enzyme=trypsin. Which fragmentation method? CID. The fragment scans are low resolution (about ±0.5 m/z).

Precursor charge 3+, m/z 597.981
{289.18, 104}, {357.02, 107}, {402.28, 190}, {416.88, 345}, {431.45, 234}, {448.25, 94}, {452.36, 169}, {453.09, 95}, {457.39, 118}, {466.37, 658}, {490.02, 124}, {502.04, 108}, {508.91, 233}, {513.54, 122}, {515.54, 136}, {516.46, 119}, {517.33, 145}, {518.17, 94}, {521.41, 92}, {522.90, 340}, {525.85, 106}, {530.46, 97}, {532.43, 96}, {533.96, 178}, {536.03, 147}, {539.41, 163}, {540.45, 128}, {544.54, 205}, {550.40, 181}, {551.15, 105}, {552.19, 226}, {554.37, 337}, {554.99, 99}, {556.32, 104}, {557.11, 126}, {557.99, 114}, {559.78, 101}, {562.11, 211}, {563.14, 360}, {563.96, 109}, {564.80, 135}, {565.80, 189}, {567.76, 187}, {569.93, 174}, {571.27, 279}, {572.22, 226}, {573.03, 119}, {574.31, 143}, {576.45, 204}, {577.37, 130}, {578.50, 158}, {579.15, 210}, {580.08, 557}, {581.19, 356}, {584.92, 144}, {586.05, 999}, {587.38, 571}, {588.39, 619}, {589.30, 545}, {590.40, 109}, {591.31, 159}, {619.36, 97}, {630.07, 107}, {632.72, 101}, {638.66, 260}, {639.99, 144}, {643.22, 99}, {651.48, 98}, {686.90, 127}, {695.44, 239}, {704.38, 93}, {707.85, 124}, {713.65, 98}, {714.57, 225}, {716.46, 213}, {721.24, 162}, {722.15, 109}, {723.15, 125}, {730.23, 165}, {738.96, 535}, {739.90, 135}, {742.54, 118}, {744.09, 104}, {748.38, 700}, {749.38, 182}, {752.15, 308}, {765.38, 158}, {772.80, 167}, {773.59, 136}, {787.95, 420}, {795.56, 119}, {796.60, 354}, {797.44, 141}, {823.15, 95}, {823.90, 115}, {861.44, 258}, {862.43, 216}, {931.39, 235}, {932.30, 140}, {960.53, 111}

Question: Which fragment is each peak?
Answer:
416.88  b7^2
431.45  y7^2
466.37  b8^2
522.90  b9^2
587.38  b10^2
591.31  b5
619.36  y5
704.38  b6
716.46  b12^2
748.38  y6
749.38  y6+i
861.44  y7
931.39  b8
932.30  b8+i
960.53  y8

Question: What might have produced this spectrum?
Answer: C[Carbamidomethyl]PPHVLQVIEEELTK
ID confidence: near certain, 99%

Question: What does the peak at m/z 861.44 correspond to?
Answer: m/z 861.44 = y7; the last 7 residues (IEEELTK), charge 1+.

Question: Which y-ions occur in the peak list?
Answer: y5, y6, y7 and y8.

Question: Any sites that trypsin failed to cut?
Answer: Zero missed sites.

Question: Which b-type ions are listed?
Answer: b5, b6, b7, b8, b9, b10 and b12.